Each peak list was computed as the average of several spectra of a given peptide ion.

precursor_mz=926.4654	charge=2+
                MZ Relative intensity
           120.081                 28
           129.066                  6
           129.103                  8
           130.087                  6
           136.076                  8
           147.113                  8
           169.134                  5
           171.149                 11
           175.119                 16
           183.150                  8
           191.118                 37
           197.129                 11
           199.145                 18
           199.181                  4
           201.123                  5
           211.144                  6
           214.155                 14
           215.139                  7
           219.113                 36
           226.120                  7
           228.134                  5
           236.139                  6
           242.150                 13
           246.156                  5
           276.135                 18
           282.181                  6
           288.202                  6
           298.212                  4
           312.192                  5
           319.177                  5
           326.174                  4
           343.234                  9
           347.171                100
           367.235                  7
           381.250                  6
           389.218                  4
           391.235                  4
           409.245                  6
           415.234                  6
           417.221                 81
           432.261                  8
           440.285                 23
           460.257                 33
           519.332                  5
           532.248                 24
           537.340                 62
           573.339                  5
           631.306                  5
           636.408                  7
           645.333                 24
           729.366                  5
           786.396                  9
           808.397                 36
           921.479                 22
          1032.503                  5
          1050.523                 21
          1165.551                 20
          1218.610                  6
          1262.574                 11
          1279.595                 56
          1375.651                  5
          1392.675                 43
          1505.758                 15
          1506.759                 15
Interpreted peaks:
120.081 → immonium F
136.076 → immonium Y
175.119 → y1
191.118 → a2
214.155 → int(QI-CO)
219.113 → b2
228.134 → int(IN)
242.150 → int(QI)
246.156 → y2
276.135 → int(FQ)
319.177 → a3
347.171 → b3
389.218 → int(FQI)
417.221 → y4
432.261 → a4
460.257 → b4
532.248 → y5
573.339 → b5
645.333 → y6
808.397 → y7
921.479 → y8
1032.503 → y9-H2O
1050.523 → y9
1165.551 → y10
1262.574 → y11-NH3
1279.595 → y11
1375.651 → y12-NH3
1392.675 → y12
1505.758 → y13
1506.759 → y13 iso1
Top candidate: AFQIINDELYLDGNAR (99%)
Modified residues: none | Monoisotopic mass: 1850.9163 Da | Intensity explained: 71% | Backbone bonds with an ion: 13 of 15

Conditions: The sample was taken from Escherichia coli. Fragmentation: HCD.